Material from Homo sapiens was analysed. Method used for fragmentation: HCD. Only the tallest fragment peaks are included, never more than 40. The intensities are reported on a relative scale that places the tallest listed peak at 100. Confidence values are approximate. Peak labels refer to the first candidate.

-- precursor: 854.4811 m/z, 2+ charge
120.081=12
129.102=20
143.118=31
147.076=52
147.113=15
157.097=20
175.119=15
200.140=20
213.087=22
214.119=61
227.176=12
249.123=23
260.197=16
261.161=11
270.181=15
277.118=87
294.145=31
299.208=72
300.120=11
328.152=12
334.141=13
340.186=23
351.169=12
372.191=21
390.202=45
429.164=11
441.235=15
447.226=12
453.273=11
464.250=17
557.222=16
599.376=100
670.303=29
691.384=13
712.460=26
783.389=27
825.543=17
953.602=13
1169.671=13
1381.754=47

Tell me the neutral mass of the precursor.
Result 1706.948 Da; calc: (m/z − 1.00728) × 2.

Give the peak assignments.
y1 +K (147.113) | y2 +L (260.197) | y5 +PEL (599.376) | y6 +L (712.460) | y7 +L (825.543) | y8 +Q (953.602) | y10 +SE (1169.671) | y12 +PD (1381.754) | y12^2 (691.384) | b2 +VG (157.097) | b3 +G (214.119) | a2 (129.102) | internal-PDS (300.120) | internal-LPE (340.186) | internal-PDSE (429.164) | internal-LLPE (453.273) | internal-PDSEQ (557.222) | internal-PDSEQL (670.303)

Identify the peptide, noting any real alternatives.
VGGIPDSEQLLPELLK
Reliability: 0.99

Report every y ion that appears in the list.
y1, y2, y5, y6, y7, y8, y10 and y12.